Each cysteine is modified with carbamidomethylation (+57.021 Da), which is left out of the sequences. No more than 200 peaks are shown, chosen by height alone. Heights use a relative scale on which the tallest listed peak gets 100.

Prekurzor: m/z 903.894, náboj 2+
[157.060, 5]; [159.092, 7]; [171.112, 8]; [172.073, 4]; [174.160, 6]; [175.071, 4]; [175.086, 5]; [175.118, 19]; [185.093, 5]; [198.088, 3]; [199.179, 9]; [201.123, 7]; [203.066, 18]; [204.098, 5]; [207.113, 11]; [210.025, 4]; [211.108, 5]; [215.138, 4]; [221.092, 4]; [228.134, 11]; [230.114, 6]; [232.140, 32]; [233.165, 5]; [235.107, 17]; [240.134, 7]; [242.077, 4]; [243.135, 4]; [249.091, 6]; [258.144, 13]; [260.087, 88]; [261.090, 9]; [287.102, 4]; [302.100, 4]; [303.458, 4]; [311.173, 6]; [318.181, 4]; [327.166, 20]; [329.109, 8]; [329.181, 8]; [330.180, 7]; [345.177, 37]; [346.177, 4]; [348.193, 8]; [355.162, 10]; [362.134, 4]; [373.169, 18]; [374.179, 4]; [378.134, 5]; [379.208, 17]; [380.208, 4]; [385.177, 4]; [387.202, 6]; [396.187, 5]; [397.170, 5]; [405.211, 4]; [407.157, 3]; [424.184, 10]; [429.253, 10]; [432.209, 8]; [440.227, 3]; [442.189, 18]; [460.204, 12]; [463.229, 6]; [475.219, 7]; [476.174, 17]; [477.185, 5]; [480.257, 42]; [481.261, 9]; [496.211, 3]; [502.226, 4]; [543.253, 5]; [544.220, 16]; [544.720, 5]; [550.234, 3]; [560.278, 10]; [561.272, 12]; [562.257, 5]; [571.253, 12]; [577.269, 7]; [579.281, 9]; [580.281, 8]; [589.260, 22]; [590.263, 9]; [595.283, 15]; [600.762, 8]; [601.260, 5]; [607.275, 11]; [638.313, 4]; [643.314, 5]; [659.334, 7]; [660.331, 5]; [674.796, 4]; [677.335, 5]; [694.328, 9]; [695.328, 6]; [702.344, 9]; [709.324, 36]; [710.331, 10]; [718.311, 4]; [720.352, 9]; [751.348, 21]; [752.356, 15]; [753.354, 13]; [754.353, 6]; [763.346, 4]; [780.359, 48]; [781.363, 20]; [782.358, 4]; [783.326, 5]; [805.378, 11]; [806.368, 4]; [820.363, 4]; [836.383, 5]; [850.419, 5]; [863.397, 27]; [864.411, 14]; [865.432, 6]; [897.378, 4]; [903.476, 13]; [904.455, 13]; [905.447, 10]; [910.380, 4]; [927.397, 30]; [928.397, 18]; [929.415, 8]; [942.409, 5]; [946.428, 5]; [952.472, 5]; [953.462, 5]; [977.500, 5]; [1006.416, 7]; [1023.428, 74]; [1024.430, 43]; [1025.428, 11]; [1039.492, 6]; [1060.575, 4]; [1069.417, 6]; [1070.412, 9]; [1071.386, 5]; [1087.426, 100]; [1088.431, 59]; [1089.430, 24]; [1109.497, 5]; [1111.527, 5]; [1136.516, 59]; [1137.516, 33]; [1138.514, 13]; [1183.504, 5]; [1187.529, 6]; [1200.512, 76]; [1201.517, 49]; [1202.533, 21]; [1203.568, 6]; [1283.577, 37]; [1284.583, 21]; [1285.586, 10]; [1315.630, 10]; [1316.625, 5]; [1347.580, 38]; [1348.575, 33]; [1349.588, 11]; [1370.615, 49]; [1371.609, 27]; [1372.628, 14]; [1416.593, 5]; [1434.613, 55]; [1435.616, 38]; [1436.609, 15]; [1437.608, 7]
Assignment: SDGLSFLCM[+15.9949]ANDTFGR
Certainty: 0.99
Mods: oxidation on M9; Formula: C75H115N21O27S2; Share of listed intensity explained: 72%; Bond coverage: 14 of 15; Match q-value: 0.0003; Neutral mass: 1805.773 Da; Order not shown by the fragments: S1-D2
Matched peaks:
171.112: int(GL)
175.071: a2
175.118: y1
201.123: int(LS)
203.066: b2
207.113: int(SF-CO)
232.140: y2
235.107: int(SF)
240.134: int(GLS-H2O)
242.077: b3-H2O
258.144: int(GLS)
260.087: b3
261.090: b3+i
330.180: int(LSF-H2O)
345.177: a4
348.193: int(LSF)
355.162: b4-H2O
373.169: b4
379.208: y3
380.208: y3+i
405.211: int(GLSF)
432.209: a5
442.189: b5-H2O
460.204: b5
463.229: y4-NH3
480.257: y4
481.261: y4+i
544.220: y9^2
544.720: y9^2+i
577.269: y5-H2O
589.260: b6-H2O
590.263: b6-H2O+i
595.283: y5
600.762: y10^2
601.260: y10^2+i
607.275: b6
702.344: b7-H2O
709.324: y6
710.331: y6+i
720.352: b7
780.359: y7
781.363: y7+i
863.397: y8-CH4SO
910.380: y8-NH3
927.397: y8
928.397: y8+i
1023.428: y9-CH4SO
1024.430: y9-CH4SO+i
1025.428: y9-CH4SO+2i
1069.417: y9-H2O
1070.412: y9-NH3
1087.426: y9
1088.431: y9+i
1089.430: y9+2i
1136.516: y10-CH4SO
1137.516: y10-CH4SO+i
1138.514: y10-CH4SO+2i
1200.512: y10
1201.517: y10+i
1283.577: y11-CH4SO
1284.583: y11-CH4SO+i
1285.586: y11-CH4SO+2i
1347.580: y11
1348.575: y11+i
1349.588: y11+2i
1370.615: y12-CH4SO
1371.609: y12-CH4SO+i
1416.593: y12-H2O
1434.613: y12
1435.616: y12+i
1436.609: y12+2i
1437.608: y12+3i
Probable second peptide in the scan: GGGGSFGYSYGGGSGGGFSASSLGGGFGGGSR [z=3] - b3 172.073, y6 580.281, y8 694.328, y9 751.348

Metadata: Organism of origin: Nicotiana benthamiana. Recorded for this sample: material: leaf; treatment: biotin labelling; time: 30 min; extract: streptavidin enrichment of biotinylated proteins. Digestion: trypsin. Note that the data were acquired on Q Exactive with HCD fragmentation.